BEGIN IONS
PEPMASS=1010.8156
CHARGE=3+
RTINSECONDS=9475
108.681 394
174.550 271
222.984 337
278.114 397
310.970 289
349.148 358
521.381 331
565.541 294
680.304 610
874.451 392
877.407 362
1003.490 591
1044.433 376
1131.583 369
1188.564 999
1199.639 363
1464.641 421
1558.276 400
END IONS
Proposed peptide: GYGAPYAYGPGVGSTTTELGQEADIVEEAK
Est. probability: 0.60
Close rivals: anything else - 0.40
Precursor neutral mass: 3029.425 Da
Interpreted peaks:
874.451  y(8)+
1003.490  y(9)+ +E
1188.564  y(11)+ +GQ
278.114  b(3)+ +GYG
349.148  b(4)+ +A
680.304  b(7)+ +PYA

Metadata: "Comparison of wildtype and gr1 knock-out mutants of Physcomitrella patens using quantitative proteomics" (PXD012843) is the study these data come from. Biological source: Physcomitrium patens. Recorded for this sample: material: protonema; treatment: high light; time: 1 h; mixed genotypes: wild type background (plastid roGFP2 sensor line) and gr1 knockout. Proteolysis: trypsin. Instrument used: Q Exactive. Fragmentation used: HCD.